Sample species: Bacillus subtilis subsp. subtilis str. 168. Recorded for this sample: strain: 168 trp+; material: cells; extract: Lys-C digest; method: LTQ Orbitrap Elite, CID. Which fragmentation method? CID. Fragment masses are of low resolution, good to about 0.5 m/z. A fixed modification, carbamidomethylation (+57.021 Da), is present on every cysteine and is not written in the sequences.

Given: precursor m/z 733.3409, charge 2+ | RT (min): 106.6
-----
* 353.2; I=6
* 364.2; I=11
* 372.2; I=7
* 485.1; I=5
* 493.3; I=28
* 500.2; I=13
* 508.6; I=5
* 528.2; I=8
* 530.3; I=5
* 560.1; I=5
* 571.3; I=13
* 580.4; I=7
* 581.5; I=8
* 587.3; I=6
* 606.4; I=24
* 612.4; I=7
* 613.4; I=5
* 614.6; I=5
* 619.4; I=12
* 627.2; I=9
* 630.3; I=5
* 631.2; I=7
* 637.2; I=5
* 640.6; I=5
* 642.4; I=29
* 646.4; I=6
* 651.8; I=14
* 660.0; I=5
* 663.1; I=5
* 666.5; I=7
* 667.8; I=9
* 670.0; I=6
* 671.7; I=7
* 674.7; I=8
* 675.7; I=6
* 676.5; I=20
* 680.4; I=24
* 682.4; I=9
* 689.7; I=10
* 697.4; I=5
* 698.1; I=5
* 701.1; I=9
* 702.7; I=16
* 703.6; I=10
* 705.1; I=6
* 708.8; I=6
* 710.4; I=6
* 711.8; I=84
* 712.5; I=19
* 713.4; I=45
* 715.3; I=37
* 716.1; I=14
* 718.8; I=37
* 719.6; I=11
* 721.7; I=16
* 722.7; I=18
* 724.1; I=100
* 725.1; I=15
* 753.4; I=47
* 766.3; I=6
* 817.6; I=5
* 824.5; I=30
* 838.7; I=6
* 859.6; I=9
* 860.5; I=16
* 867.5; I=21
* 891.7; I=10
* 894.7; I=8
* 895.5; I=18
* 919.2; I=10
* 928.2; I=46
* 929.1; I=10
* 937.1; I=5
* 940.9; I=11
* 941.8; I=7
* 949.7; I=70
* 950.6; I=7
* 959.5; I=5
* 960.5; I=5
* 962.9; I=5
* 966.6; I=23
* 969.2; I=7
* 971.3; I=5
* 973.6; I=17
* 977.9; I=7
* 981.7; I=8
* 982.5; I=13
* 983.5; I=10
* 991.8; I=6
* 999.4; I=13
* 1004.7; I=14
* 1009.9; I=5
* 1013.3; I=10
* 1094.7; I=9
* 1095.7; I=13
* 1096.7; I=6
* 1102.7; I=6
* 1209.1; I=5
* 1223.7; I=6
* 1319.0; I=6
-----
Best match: [Carbamyl]-AQQEAAAFLEGCK [90%]
Elemental formula: C61H96N18O22S
Calculated monoisotopic mass: 1464.6667 Da
Precursor error: +0.4 ppm
Bond coverage: 10 of 12
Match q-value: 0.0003
Taxon: Bacillus subtilis
Neutral mass: 1464.667 Da
Residues whose order the peaks leave open: G11-K13
Fragment annotation: 724.1 p-H2O++ | 753.4 y6+ | 713.4 b7+ | 824.5 y7+ | 642.4 b6+ | 493.3 y4+ | 606.4 y5+ | 966.6 y9+ | 676.5 y12++ | 895.5 y8+ | 973.6 b9+ | 860.5 b8+ | 500.2 b4+ | 1095.7 y10+ | 571.3 b5+ | 364.2 y3+ | 612.4 y11++ | 1096.7 y10+ iso1 | 1223.7 y11+ | 353.2 b3-H2O+ | 1102.7 b10+